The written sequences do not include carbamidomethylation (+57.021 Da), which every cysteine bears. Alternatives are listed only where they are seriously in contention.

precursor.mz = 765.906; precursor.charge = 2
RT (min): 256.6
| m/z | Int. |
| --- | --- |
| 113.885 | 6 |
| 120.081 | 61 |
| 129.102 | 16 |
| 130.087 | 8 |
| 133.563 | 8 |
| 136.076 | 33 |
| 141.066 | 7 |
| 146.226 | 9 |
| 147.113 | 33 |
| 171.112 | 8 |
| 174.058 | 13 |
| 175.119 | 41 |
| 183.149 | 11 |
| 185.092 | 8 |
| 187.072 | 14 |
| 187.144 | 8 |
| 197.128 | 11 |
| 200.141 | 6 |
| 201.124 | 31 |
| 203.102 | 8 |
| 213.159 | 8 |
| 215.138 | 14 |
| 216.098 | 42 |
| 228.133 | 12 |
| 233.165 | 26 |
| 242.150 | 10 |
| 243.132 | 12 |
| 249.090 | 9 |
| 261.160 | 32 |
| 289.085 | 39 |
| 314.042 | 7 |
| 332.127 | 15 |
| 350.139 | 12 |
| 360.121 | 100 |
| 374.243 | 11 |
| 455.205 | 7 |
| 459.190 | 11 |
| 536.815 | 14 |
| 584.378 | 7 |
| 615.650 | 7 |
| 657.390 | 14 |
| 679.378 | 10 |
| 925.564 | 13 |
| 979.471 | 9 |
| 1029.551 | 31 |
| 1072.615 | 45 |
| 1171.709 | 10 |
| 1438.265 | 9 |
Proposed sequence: [+42.0106]-MDAVFGQRPINLK
ID confidence: high, 99%
Chemical formula: C68H111N19O19S
Bonds covered: 8 of 12
Source protein: Bax inhibitor 1 (TRIADDRAFT_63745, B3RRU1)
Order not fixed by the main ion series: G6-R8, P9-I10, N11-L12
Peak identities: b3 at 360.121, imm. F at 120.081, y9 at 1072.615, b2 at 289.085, y1 at 147.113, y1-H2O at 129.102, a3 at 332.127, y9²⁺ at 536.815, internal DA at 187.072, b1 at 174.058, y8 at 925.564, internal IN at 228.133, b4 at 459.190, y3 at 374.243, y12²⁺ at 679.378, y10 at 1171.709, internal AV at 171.112, y1-NH3 at 130.087, y5 at 584.378, internal IN-CO at 200.141

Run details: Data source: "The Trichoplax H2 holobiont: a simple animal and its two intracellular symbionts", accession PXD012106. In terms of species, the sample is from Trichoplax sp. H2. Sample details: material: whole animals. Digestion was done with trypsin. For these measurements the instrument was Q Exactive and fragmentation was done by HCD.